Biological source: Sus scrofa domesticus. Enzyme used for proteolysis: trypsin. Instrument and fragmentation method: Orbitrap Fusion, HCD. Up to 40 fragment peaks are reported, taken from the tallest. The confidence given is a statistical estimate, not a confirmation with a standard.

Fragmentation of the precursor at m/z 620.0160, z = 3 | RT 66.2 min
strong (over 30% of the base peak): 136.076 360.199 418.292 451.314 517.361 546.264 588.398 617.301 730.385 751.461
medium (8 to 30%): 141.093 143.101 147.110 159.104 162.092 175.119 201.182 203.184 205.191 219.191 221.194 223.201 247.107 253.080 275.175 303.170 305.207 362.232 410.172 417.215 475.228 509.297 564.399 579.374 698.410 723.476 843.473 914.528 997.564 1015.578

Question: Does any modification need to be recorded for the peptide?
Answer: Yes, this peptide carries an iTRAQ 8-plex tag on the N-terminus and deamidation on N11.

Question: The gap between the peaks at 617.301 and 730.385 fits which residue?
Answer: Gap 113.084: leucine or isoleucine (L/I), residue mass 113.084.

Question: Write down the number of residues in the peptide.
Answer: Peptide length = 14 residues.

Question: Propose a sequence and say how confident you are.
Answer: (+304.21)-LVAYYTLIAAN(+0.98)GQR [very high, 99%]

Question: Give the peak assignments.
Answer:
ion	m/z
immonium Y	136.08
y(1)	175.12
y(3)	360.20
b(1)	418.29
y(4)	475.23
b(2)	517.36
y(5)	546.26
b(3)	588.40
y(6)	617.30
a(4)	723.48
y(7)	730.39
b(4)	751.46
y(8)	843.47
b(5)	914.53
b(6)-18	997.56
b(6)	1015.58

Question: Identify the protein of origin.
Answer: Complement C3 (C3, P01025), residues 529 to 542; number of other genes with the same peptide: 2.